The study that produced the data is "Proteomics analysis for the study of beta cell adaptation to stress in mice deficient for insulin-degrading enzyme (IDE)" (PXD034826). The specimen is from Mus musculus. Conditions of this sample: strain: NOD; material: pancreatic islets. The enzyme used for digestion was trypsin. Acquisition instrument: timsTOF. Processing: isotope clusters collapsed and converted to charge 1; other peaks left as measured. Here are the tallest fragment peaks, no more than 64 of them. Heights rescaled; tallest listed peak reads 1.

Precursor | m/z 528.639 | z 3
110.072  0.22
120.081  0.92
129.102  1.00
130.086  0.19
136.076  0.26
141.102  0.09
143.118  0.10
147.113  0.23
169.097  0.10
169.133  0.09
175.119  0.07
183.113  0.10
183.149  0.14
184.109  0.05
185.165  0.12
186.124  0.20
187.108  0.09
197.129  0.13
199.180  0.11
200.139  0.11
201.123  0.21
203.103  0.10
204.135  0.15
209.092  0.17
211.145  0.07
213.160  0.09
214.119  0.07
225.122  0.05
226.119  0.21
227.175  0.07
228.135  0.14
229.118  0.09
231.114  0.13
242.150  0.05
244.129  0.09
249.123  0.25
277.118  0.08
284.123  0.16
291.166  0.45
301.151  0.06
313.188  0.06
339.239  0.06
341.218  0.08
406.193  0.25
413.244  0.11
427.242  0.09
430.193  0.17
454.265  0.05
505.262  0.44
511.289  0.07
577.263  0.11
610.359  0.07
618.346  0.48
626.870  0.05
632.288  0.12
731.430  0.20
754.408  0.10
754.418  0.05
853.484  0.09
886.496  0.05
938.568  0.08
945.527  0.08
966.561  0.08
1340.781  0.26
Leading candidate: [Carbamidomethyl]-DKPLKDVIIVDSGK (prob. 50%) or DKPLK[Carbamidomethyl]DVIIVDSGK (prob. 15%) or D[Carbamidomethyl]KPLKDVIIVDSGK (prob. 5%)
The site of the modification is ambiguous.
Explained peaks (best match): y1 at 147.113, y2 at 204.135, y3 at 291.166, y4 at 406.193, y5 at 505.262, y6 at 618.346, y7 at 731.430, y9 at 945.527, b2 at 301.151, b4 at 511.289, b6 at 754.408, b7 at 853.484, b7²⁺ at 427.242, b8 at 966.561, y1-H2O at 129.102, y1-NH3 at 130.086, y2-H2O at 186.124, y2-NH3 at 187.108, y5-H2O²⁺ at 244.129, b2-NH3 at 284.123, a8 at 938.568, internal KPL at 339.239, internal PLKD at 454.265